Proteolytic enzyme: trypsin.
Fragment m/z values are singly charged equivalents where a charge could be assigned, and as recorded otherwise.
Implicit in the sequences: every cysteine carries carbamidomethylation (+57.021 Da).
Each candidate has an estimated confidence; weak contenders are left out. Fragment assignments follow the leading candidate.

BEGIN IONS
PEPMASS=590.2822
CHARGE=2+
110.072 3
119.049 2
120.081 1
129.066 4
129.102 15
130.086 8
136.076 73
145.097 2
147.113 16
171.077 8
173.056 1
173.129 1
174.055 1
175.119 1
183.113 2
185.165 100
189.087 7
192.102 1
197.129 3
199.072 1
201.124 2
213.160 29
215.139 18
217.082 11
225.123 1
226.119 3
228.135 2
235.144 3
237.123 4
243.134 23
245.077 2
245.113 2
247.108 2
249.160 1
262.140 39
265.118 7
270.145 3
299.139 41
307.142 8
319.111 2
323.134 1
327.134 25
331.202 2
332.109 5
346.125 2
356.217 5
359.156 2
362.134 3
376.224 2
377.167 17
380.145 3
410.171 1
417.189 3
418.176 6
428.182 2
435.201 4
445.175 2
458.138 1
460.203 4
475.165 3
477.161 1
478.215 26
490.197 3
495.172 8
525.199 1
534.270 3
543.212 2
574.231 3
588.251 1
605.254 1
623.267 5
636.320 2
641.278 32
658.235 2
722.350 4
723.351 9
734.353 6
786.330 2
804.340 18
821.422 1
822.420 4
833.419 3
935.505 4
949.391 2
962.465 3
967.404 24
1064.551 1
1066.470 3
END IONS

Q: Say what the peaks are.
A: y1 +K = 147.113; y2 +D = 262.140; y3 +D = 377.167; y4 +T = 478.215; y5 +Y = 641.278; y6 +Y = 804.340; y7 +Y = 967.404; y8 +V = 1066.470; b2 +LV = 213.160; b3 +Y = 376.224; y1-H2O = 129.102; y1-NH3 = 130.086; y2-NH3 = 245.113; y3-H2O = 359.156; y4-H2O = 460.203; y5-H2O = 623.267; y6-H2O = 786.330; y7-H2O = 949.391; a2 = 185.165; internal-TD-CO = 189.087; internal-TD-H2O = 199.072; internal-TD = 217.082; internal-YT-CO = 237.123; internal-YT-H2O = 247.108; internal-YT = 265.118; internal-YY-CO = 299.139; internal-YY = 327.134; internal-TDD = 332.109; internal-YTD-H2O = 362.134; internal-YTD = 380.145; internal-YYT-H2O = 410.171; internal-YYT = 428.182; internal-YYY = 490.197; internal-YTDD = 495.172; internal-YYTD = 543.212; imm. Y = 136.076

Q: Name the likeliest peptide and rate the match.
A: LVYYYTDDK
Confidence: 0.99
Lower-ranked matches: none close

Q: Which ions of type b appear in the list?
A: b2 and b3.

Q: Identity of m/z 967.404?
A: That's y7 at m/z 967.404, in other words the last 7 residues (YYYTDDK), charge 1+.

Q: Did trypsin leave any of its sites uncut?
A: None present.

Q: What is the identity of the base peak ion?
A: Peak m/z 185.165 -> a2: the first 2 residues (LV), charge 1+, minus CO.